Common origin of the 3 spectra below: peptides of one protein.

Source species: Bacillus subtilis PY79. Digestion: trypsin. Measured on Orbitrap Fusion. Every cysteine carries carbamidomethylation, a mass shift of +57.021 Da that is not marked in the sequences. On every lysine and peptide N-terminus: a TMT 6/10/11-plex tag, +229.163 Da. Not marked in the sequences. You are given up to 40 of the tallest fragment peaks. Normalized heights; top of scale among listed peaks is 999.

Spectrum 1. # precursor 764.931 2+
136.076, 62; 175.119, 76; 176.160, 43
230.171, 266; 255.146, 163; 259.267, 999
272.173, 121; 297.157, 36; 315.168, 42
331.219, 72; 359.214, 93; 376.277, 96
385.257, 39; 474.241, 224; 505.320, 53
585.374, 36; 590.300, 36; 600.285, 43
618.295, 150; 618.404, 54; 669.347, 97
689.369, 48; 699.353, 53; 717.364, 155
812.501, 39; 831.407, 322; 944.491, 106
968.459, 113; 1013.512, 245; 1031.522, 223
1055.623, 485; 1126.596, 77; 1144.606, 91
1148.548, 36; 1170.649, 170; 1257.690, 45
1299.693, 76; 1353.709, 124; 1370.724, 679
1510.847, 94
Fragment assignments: 175.119: y1; 272.173: y2; 385.257: y3; 585.374: y5; 812.501: y7; 1055.623: y10; 1170.649: y11; 359.214: b1; 474.241: b2; 618.295: b4; 717.364: b5; 831.407: b6; 944.491: b7; 1031.522: b8; 1144.606: b9; 1257.690: b10; 255.146: y2-NH3; 600.285: b4-H2O; 699.353: b5-H2O; 1013.512: b8-H2O; 1126.596: b9-H2O; 331.219: a1; 590.300: a4; 689.369: a5; 297.157: internal NLS-H2O; 315.168: internal NLS; 230.171: whole tag
Top hit: EDGSVNLSLLPR (0.99)

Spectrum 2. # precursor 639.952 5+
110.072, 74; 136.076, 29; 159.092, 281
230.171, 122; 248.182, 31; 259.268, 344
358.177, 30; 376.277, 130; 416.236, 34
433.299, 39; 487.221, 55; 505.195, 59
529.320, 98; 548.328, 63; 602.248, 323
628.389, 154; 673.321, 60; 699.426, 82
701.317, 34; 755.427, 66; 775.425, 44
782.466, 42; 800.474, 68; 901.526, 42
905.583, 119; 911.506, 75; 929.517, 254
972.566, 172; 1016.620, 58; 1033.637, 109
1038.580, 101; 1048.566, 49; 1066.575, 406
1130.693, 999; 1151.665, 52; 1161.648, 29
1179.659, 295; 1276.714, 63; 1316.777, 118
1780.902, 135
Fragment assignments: 376.277: y1; 548.328: y3; 905.583: y4; 1033.637: y5; 1130.693: y6; 1316.777: y7; 416.236: b2; 529.320: b3; 628.389: b4; 699.426: b5; 800.474: b6; 929.517: b7; 1066.575: b8; 1179.659: b9; 1276.714: b10; 1780.902: b14; 1016.620: y5-NH3; 782.466: b6-H2O; 911.506: b7-H2O; 1048.566: b8-H2O; 1161.648: b9-H2O; 901.526: a7; 1038.580: a8; 1151.665: a9; 358.177: internal PPY; 487.221: internal PPYE; 505.195: internal PYED; 602.248: internal PPYED; 701.317: internal PPYEDV; 755.427: internal PQKGD; 110.072: imm H; 136.076: imm Y; 159.092: imm W; 230.171: whole tag
Top hit: DALVATEHLPPYEDVWPQKGDK (0.99)

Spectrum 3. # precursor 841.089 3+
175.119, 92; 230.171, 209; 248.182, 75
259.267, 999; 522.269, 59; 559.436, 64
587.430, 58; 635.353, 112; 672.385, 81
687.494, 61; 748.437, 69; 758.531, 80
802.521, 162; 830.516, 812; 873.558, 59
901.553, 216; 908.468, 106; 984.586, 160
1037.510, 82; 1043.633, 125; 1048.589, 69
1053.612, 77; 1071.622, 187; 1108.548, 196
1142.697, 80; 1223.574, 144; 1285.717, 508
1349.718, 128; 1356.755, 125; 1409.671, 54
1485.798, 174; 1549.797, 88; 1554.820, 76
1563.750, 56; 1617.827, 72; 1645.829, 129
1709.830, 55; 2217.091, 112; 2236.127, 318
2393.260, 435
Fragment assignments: 175.119: y1; 587.430: b1; 830.516: b3; 901.553: b4; 1048.589: b5; 1349.718: b8; 1549.797: b10; 1709.830: b11; 522.269: y4-CH4SO; 635.353: y5-CH4SO; 748.437: y6-CH4SO; 908.468: y7-CH4SO; 1037.510: y8-CH4SO; 1108.548: y9-CH4SO; 1223.574: y10-CH4SO; 1409.671: y12-CH4SO; 984.586: b5-CH4SO; 1071.622: b6-CH4SO; 1285.717: b8-CH4SO; 1356.755: b9-CH4SO; 1485.798: b10-CH4SO; 1645.829: b11-CH4SO; 559.436: a1; 687.494: a2; 802.521: a3; 873.558: a4; 230.171: whole tag
Top hit: KQDAM(+15.99)SVDAECILTYM(+15.99)R (0.99)

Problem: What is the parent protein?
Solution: Uncharacterized protein YitL (yitL, O06747).

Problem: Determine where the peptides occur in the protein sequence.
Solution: DALVATEHLPPYEDVWPQKGDK (110-131), EDGSVNLSLLPR (218-229), KQDAMSVDAECILTYMR (230-246).

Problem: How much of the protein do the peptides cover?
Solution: 17% of the protein: 51 of 298 residues.